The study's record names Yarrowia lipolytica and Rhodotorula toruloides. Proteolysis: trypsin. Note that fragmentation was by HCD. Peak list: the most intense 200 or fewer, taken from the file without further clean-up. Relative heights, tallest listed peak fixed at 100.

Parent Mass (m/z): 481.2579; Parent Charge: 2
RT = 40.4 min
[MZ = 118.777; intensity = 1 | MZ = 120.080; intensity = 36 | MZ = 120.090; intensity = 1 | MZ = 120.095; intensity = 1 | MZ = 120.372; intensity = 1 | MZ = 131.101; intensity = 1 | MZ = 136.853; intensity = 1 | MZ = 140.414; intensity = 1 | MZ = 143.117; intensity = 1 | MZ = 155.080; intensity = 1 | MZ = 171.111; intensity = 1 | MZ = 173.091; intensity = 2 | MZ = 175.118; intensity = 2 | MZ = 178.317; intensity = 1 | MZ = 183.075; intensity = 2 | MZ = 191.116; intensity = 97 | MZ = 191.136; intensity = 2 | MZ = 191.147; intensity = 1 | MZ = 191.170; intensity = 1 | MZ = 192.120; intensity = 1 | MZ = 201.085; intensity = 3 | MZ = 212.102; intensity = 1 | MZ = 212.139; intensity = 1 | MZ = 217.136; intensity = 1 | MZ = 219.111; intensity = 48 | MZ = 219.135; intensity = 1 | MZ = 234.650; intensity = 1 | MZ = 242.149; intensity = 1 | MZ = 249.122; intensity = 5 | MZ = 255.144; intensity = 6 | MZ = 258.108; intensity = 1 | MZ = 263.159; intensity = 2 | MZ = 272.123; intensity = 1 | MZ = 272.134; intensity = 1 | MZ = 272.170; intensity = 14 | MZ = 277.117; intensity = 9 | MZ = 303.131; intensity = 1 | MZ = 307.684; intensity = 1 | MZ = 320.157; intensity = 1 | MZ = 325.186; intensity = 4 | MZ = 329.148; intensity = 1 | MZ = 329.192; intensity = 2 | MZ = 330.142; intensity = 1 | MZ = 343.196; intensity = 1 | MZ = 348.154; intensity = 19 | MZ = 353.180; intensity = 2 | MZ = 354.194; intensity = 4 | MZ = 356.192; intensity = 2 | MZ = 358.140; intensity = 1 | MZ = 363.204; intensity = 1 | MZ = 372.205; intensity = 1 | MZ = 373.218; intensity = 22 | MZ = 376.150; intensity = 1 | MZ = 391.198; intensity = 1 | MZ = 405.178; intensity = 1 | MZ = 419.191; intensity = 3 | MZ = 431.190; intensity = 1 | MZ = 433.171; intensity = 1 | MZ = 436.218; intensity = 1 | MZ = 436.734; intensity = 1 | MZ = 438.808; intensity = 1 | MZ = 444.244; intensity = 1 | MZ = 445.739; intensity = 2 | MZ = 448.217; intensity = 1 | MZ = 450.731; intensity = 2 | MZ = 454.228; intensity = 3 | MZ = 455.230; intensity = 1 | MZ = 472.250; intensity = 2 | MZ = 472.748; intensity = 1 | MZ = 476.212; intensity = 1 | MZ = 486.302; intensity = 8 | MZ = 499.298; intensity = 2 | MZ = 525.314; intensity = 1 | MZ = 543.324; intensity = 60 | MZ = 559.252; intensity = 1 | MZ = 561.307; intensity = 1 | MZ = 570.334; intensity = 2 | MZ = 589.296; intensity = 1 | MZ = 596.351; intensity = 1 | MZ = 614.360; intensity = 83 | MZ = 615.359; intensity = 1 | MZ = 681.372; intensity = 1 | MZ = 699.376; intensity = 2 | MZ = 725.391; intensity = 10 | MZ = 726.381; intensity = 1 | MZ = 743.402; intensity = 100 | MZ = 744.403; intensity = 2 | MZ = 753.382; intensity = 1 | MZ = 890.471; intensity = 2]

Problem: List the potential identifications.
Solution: AFEAGLTPR
Conf.: 0.99

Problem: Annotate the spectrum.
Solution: 120.080 = Imm-F; 143.117 = int. GL-CO; 171.111 = int. GL; 173.091 = int. EA-CO; 175.118 = y1; 183.075 = int. EA-H2O; 191.116 = a2; 201.085 = int. EA; 219.111 = b2; 234.650 = y4-H2O 2+; 242.149 = int. AGL; 249.122 = int. FE-CO; 255.144 = y2-NH3; 258.108 = int. EAG; 263.159 = y5-H2O 2+; 272.170 = y2; 277.117 = int. FE; 307.684 = y6 2+; 320.157 = a3; 330.142 = b3-H2O; 343.196 = int. AGLT; 348.154 = b3; 356.192 = y3-NH3; 363.204 = y7-H2O 2+; 372.205 = y7 2+; 373.218 = y3; 391.198 = a4; 405.178 = int. FEAG; 419.191 = b4; 436.734 = y8-H2O 2+; 445.739 = y8 2+; 448.217 = a5; 472.250 = p-H2O 2+; 472.748 = p-H2O 2+ M+1; 476.212 = b5; 486.302 = y4; 525.314 = y5-H2O; 543.324 = y5; 589.296 = b6; 596.351 = y6-H2O; 614.360 = y6; 615.359 = y6 M+1; 725.391 = y7-H2O; 726.381 = y7-NH3; 743.402 = y7; 744.403 = y7 M+1; 890.471 = y8

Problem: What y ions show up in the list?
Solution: y1, y2, y3, y4, y5, y6, y7 and y8.

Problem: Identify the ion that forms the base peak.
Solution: The ion observed at m/z 743.402 is y7. It represents the last 7 residues (EAGLTPR), charge 1+.